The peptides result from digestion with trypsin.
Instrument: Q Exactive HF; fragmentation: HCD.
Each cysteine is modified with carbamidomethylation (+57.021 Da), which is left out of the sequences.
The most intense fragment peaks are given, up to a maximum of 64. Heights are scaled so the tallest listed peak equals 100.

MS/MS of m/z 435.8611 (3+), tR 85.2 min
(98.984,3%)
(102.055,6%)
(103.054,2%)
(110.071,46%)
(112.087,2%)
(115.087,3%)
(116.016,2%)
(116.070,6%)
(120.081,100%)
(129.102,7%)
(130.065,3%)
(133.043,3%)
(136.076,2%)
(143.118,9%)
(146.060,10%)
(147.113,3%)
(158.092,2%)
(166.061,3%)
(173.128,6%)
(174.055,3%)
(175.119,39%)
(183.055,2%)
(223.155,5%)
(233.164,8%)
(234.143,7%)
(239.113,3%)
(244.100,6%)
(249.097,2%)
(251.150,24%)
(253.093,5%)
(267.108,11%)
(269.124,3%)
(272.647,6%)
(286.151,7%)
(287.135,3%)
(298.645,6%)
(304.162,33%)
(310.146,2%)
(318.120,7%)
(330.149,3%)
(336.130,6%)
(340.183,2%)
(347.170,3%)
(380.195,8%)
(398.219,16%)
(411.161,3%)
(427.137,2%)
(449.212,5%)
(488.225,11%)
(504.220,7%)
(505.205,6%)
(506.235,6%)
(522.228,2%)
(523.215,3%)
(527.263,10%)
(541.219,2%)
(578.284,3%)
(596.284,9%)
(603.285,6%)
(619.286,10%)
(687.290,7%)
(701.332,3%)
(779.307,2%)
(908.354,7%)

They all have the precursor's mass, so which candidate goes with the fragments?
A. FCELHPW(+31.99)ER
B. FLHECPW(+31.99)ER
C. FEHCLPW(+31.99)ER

B fits best. Matched ions (b and y): 6 for A, 11 for B and 6 for C.

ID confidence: strong
Labelled peaks:
immonium F	120.081
immonium H	110.071
y1	175.119
y2	304.162
int. LH	251.150
b3	398.219
int. HE	267.108
y4	619.286
b4	527.263
a2	233.164
int. LHE	380.195
y2-H2O	286.151
b5	687.290
y3-H2O	504.220
y6	908.354
immonium E	102.055
y3-NH3	505.205
int. LH-CO	223.155
immonium C(cam)	133.043
y7^2	523.215
y2-NH3	287.135
int. HE-CO	239.113
int. HE-H2O	249.097
immonium R-NH3	112.087
y4^2	310.146
y5	779.307
y3	522.228
int. HEC	427.137
y1-NH3	158.092